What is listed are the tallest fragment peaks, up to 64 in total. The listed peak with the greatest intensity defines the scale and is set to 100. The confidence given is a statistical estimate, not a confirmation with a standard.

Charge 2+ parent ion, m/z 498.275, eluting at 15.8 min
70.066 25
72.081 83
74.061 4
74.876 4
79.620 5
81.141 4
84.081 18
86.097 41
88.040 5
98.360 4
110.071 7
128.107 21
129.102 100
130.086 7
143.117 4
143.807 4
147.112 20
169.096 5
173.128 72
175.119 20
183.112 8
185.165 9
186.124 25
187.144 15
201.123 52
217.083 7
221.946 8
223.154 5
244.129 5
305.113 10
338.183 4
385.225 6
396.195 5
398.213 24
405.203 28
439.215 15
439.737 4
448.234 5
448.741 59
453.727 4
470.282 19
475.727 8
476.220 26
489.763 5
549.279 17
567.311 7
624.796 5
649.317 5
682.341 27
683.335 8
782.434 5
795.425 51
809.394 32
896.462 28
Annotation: {"129.102": "y1-H2O", "72.081": "imm(V)", "173.128": "a2", "448.741": "y7++", "201.123": "b2", "795.425": "y6", "86.097": "imm(L/I)", "896.462": "y7", "682.341": "y5", "398.213": "y6++", "147.112": "y1", "84.081": "imm(K-NH3)", "439.215": "y3", "183.112": "b2-H2O", "567.311": "y4", "130.086": "y1-NH3", "489.763": "parent-NH3++", "88.040": "imm(D)", "244.129": "int DK", "439.737": "y7-H2O++", "74.061": "imm(T)"}
First choice: VTIDKYEK
Estimated probability: 99%
PTMs: none | Share of listed intensity explained: 64% | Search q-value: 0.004 | From protein: non-specific serine/threonine protein kinase (PSYICH_LOCUS4557, A0A9P0CR31) | Position in protein: 2317-2324 | Organism: Psylliodes chrysocephalus | Neutral mass: 994.535 Da | Residues whose order the peaks leave open: Y6-E7

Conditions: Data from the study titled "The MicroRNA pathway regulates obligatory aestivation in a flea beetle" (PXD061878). This sample is of Psylliodes chrysocephalus origin. Conditions of this sample: material: whole body, adult females (pool of 4). Digestion enzyme: trypsin. Data were collected with HCD fragmentation on Q Exactive.